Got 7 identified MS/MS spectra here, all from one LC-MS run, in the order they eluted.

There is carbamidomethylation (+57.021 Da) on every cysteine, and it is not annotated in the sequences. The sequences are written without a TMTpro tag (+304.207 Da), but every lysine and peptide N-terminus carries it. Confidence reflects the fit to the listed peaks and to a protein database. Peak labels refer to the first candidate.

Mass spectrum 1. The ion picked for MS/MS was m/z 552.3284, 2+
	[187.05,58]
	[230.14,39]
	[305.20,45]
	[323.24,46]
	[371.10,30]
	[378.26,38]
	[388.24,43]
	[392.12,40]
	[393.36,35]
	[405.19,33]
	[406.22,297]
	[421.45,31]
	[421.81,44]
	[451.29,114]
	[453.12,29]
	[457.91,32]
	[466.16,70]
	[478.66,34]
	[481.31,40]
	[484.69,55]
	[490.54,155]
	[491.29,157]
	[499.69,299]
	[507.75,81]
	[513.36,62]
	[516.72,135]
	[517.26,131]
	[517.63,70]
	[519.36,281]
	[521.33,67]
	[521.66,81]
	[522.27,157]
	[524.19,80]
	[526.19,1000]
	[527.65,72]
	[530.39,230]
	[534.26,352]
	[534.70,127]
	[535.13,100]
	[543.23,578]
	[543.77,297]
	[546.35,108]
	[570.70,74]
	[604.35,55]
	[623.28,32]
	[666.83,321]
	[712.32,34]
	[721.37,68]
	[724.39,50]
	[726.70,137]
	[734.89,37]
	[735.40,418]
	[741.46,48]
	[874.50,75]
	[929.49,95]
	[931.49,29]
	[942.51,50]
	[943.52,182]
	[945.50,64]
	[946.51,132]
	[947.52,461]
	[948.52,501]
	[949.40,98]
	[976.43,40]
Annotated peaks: 392.12: b(1), 491.29: b(2), 543.23: parent-18^2, 604.35: b(3), 712.32: y(6), 741.46: b(4), 929.49: b(6)
Possible identities: {"SVLHTSR": 0.90}
Molecular formula: C41[13C]7H83N13[15N]2O14

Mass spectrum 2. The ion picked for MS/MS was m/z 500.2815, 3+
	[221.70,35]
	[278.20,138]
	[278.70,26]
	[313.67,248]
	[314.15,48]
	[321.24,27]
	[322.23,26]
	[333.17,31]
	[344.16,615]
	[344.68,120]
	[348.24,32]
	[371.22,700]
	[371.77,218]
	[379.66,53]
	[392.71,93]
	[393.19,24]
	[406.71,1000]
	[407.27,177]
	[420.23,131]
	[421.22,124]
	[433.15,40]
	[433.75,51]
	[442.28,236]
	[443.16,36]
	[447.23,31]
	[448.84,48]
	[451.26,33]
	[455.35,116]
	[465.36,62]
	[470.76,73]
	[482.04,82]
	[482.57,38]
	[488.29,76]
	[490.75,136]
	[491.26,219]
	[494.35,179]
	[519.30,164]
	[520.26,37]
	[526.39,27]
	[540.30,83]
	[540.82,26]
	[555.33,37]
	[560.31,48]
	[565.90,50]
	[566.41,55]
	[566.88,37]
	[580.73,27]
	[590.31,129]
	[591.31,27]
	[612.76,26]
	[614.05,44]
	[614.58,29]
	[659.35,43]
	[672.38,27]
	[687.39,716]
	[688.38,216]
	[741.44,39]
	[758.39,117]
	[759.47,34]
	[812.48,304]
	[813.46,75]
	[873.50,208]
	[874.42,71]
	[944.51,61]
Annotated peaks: 221.70: b(1)^2, 278.20: b(2)^2, 313.67: b(3)^2, 333.17: y(3), 344.16: y(7)^2, 371.22: b(4)^2, 406.71: b(5)^2, 420.23: y(4), 442.28: b(1), 443.16: b(1) 13C, 455.35: b(6)^2, 482.04: b(7)-18^2, 491.26: b(7)^2, 494.35: parent-18^3, 519.30: y(5), 540.30: b(8)^2, 555.33: b(2), 590.31: y(6), 591.31: y(6) 13C, 687.39: y(7), 688.38: y(7) 13C, 741.44: b(4), 758.39: y(8), 759.47: y(8) 13C, 812.48: b(5), 813.46: b(5) 13C, 873.50: y(9), 874.42: y(9) 13C, 944.51: y(10)
Possible identities: {"HLADAPAVSASR": 0.99}
Molecular formula: C58[13C]7H108N18[15N]2O20 | Protein's organism: Streptomyces formicae

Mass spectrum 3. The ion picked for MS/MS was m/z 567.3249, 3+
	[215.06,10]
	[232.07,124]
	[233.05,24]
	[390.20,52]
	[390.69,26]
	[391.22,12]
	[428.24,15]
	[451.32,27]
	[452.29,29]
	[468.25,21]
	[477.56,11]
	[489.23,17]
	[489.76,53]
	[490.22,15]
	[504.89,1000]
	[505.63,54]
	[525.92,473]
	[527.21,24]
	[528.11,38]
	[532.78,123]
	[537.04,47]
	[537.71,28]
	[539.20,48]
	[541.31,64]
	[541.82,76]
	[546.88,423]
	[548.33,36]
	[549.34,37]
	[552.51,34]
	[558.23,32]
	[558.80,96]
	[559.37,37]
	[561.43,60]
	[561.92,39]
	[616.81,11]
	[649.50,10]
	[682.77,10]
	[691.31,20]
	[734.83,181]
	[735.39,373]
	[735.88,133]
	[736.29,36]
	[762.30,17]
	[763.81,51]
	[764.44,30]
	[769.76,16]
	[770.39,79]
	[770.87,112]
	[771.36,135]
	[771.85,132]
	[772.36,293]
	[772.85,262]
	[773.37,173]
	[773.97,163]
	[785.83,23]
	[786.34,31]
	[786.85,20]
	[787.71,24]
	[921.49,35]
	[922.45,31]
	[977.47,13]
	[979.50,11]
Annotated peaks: 232.07: y(2), 468.25: b(1), 532.78: y(7)^2, 539.20: b(2), 735.39: b(8)^2, 921.49: b(6)
Possible identities: {"YAPAVDKDGR": 0.90}
Molecular formula: C63[13C]14H124N16[15N]4O22 | Protein's organism: Streptomyces formicae

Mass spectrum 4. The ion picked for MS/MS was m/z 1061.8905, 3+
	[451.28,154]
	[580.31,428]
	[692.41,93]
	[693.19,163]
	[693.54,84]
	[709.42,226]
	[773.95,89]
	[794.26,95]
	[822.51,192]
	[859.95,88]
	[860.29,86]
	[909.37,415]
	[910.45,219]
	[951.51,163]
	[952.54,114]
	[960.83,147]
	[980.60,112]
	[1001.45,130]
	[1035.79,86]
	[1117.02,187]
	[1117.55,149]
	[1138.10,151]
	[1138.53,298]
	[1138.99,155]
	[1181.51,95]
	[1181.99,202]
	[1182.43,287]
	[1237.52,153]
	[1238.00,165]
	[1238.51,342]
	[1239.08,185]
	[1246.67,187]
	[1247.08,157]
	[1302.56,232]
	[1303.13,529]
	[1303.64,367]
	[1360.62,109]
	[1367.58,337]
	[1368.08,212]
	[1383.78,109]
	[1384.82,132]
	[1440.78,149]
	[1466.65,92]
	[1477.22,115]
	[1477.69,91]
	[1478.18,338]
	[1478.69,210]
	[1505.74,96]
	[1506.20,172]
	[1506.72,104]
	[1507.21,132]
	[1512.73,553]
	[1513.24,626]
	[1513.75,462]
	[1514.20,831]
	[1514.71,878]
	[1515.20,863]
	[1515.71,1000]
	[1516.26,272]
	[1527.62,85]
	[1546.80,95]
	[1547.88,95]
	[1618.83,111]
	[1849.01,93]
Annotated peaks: 451.28: y(1), 580.31: b(2) or y(2), 709.42: y(3), 773.95: y(7)^2, 822.51: y(4), 859.95: y(9)^2, 909.37: b(5), 910.45: b(5) 13C, 951.51: y(5), 952.54: y(5) 13C, 980.60: b(6), 1117.02: b(14)^2, 1138.53: y(14)^2, 1181.99: b(15)^2, 1237.52: b(8), 1238.51: b(16)^2, 1302.56: b(17)^2 or y(17)^2, 1360.62: y(18)^2, 1367.58: b(18)^2, 1383.78: y(6), 1546.80: y(7), 1547.88: y(7) 13C
Possible identities: {"CDITDAEQVETAYKEIEEK": 0.99}
Molecular formula: C119[13C]21H226N26[15N]6O48S | Protein's organism: Streptomyces formicae

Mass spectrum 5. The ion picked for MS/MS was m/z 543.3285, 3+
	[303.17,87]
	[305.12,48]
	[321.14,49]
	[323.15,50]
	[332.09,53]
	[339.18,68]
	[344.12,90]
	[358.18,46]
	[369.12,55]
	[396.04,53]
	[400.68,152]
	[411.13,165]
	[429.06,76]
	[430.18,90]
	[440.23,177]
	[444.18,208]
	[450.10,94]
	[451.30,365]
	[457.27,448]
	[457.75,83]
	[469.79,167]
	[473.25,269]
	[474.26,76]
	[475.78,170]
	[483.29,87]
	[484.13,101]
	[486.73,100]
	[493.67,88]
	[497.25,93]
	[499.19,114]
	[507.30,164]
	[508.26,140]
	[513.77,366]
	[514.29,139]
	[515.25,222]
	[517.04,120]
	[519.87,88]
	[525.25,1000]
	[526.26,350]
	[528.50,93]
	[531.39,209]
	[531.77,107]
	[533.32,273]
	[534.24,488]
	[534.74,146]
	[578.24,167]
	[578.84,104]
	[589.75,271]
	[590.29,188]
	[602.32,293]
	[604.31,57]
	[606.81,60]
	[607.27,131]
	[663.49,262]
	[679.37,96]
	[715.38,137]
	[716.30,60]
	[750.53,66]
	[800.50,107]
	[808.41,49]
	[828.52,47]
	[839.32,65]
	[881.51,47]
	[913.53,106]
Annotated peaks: 303.17: y(2), 358.18: y(6)^2, 457.27: b(6)^2, 473.25: y(4), 474.26: y(4) 13C, 513.77: b(7)^2, 519.87: y(9)^2, 578.24: b(8)^2, 590.29: b(3), 602.32: y(5), 606.81: b(9)^2, 663.49: b(10)^2, 715.38: y(6), 716.30: y(6) 13C, 800.50: b(5), 828.52: y(7), 913.53: b(6)
Possible identities: {"DVAPLLLEGLQR": 0.90}
Molecular formula: C67[13C]7H127N17[15N]2O21 | Protein's organism: Streptomyces formicae

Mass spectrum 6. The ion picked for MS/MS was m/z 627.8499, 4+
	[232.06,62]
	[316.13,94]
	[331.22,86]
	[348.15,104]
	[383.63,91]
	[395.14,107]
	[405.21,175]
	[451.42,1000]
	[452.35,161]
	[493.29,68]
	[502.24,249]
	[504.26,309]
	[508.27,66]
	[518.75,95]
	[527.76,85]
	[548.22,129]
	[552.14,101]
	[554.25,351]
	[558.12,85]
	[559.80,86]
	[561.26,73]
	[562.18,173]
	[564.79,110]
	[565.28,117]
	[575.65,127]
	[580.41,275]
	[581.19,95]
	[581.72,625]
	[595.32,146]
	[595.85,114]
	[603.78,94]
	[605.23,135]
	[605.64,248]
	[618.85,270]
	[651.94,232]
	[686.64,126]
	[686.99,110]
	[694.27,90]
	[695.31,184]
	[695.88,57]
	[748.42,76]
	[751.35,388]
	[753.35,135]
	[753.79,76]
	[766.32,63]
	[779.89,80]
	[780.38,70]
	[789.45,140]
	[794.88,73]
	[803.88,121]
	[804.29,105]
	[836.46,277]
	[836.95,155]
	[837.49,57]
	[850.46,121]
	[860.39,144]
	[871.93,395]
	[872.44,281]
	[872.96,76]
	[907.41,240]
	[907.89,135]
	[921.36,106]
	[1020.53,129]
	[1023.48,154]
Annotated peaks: 451.42: y(1), 452.35: y(1) 13C, 548.22: b(3), 580.41: y(2), 595.32: b(9)^2, 695.31: y(3), 695.88: y(10)^2, 748.42: y(4)-18, 753.35: y(11)^2, 766.32: y(4), 779.89: b(12)^2, 789.45: b(5), 794.88: y(12)-18^2, 803.88: y(12)^2, 836.46: b(13)^2, 860.39: y(13)^2, 871.93: b(14)^2, 907.89: b(15)^2
Possible identities: {"GGEIQLTDALQQLAADEK": 0.99}
Molecular formula: C96[13C]14H184N24[15N]4O37 | Protein's organism: Streptomyces formicae

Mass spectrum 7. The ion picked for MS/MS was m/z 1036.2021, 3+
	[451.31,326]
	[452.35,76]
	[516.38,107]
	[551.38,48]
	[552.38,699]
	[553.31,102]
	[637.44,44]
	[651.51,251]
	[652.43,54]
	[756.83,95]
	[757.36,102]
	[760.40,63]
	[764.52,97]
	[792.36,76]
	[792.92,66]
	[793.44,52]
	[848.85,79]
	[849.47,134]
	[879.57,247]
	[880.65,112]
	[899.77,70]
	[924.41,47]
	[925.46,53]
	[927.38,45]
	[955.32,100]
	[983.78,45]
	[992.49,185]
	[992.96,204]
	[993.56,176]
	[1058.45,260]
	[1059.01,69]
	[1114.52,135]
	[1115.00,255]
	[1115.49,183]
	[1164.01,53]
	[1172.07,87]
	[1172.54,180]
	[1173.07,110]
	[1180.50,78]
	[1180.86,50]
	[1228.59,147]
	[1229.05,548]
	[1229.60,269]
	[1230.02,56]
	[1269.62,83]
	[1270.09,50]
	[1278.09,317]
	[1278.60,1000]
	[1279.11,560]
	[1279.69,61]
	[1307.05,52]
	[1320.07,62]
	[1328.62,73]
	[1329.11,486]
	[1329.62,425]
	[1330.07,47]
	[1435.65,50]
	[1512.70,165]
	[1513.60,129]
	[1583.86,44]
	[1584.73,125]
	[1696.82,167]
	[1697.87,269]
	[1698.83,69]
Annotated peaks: 451.31: y(1), 452.35: y(1) 13C, 552.38: y(2), 553.31: y(2) 13C, 637.44: b(3), 651.51: y(3), 652.43: y(3) 13C, 756.83: b(11)^2, 764.52: y(4), 792.36: b(12)^2, 848.85: b(13)^2, 879.57: y(5), 880.65: y(5) 13C, 924.41: b(5), 955.32: y(15)^2, 992.96: b(16)^2, 1058.45: b(17)^2, 1115.00: b(18)^2, 1172.54: b(19)^2, 1180.50: b(8)-18, 1229.05: b(20)^2, 1278.60: b(21)^2, 1329.11: b(22)^2, 1512.70: b(11), 1513.60: b(11) 13C, 1583.86: b(12), 1696.82: b(13)
Possible identities: {"ACTWTGGCTNVALTEGMIDLVTK": 0.99}
Molecular formula: C121[13C]14H222N30[15N]4O42S3 | Protein's organism: Streptomyces formicae

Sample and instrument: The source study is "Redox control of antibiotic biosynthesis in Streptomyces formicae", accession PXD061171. Sample: Streptomyces formicae. Sample details: material: whole-cell biomass; medium: SFM agar; time: 5 days growth. The protease here was trypsin. Spectra were acquired by CID fragmentation; the instrument was Orbitrap Eclipse. The fragment scans are low resolution (about ±0.5 m/z).